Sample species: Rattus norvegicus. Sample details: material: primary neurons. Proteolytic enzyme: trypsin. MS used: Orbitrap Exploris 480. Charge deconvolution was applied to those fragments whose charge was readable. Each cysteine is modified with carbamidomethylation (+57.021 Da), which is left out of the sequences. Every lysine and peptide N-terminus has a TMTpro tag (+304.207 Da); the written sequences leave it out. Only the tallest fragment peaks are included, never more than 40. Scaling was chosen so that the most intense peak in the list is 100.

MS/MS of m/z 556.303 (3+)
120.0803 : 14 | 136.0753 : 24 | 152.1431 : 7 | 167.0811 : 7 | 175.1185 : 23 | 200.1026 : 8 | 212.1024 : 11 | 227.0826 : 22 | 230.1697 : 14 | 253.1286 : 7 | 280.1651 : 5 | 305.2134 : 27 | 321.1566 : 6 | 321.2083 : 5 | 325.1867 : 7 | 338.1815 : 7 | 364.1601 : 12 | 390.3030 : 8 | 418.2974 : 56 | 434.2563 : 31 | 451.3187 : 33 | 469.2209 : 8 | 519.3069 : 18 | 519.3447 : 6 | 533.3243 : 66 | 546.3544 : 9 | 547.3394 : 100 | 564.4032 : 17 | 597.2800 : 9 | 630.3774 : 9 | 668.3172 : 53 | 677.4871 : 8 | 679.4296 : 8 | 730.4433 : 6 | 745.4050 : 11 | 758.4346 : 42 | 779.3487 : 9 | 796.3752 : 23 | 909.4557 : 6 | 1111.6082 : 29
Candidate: LEPNLQAQMYR
Confidence: 99%
Other contenders: none found
Modifications: only the fixed ones | Chemical formula: C67[13C]7H120N18[15N]2O21S | Monoisotopic mass: 1665.8833 Da | Bond coverage: 9 of 10 | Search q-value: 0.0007 | Species: Rattus norvegicus | Order not fixed by the main ion series: P3-N4
Annotation:
imm(Y)	136.0753
y1	175.1185
int. QA	200.1026
int. PN	212.1024
whole tag	305.2134
y2-NH3	321.1566
int. PNL	325.1867
y2	338.1815
a1	390.3030
b1	418.2974
y3	469.2209
a2	519.3447
b2	547.3394
y4	597.2800
y5	668.3172
a4	730.4433
b4	758.4346
y6-NH3	779.3487
y6	796.3752
y7	909.4557